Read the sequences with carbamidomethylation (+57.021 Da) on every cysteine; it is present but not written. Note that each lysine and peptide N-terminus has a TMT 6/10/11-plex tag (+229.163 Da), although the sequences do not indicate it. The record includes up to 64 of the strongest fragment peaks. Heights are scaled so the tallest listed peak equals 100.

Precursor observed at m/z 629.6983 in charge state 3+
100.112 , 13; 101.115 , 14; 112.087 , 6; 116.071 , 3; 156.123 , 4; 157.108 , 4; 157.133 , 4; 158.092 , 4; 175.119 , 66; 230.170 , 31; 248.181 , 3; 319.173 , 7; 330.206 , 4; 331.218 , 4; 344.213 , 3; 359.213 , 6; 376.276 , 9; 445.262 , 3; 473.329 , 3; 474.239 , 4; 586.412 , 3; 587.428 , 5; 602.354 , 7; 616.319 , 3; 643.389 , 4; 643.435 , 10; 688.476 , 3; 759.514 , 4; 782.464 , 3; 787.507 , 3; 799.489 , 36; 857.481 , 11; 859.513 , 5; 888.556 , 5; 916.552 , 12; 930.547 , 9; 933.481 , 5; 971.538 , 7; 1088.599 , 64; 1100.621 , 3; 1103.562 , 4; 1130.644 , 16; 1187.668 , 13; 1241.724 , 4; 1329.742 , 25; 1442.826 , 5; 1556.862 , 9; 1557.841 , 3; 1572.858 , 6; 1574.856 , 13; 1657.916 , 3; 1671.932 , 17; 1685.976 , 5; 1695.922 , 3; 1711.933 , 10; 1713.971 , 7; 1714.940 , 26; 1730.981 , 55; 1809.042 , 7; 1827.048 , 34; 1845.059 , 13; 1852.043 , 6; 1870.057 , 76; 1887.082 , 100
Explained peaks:
175.12 y1
331.22 y2
445.26 y3
799.49 y7
971.54 y9
359.21 b1
787.51 b3
916.55 b4
1088.60 b6
1187.67 b7
1329.74 b9
1442.83 b10
1556.86 b11
157.11 y1-H2O
158.09 y1-NH3
782.46 y7-NH3
688.48 a2
759.51 a3
888.56 a4
1887.08 prec
112.09 immonium R-NH3
230.17 cleaved tag
Potential peptides:
1. EKAEGDVAALNRR (confidence 99%)
Chemical formula: C74[13C]8H141N23[15N]2O25
Monoisotopic mass: 1886.0740 Da
Mass error: -0.5 ppm
Matched intensity: 48%
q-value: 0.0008
Protein: Tropomyosin alpha-4 chain (TPM4, P67936)
Residues: 43-55
Species: Homo sapiens
Stretches of unproven order: K2-A3, G5-D6

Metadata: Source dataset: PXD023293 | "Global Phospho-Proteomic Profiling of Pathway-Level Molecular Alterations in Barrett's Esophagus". Biological source: Homo sapiens. Sample conditions: material: esophageal biopsy; multiplexed: Barrett's esophagus, paired adjacent normal and non-Barrett's control biopsies. Cleaved with trypsin. Data were collected on Q Exactive HF-X. Where isotope peaks gave a fragment's charge, it was converted to its singly charged m/z.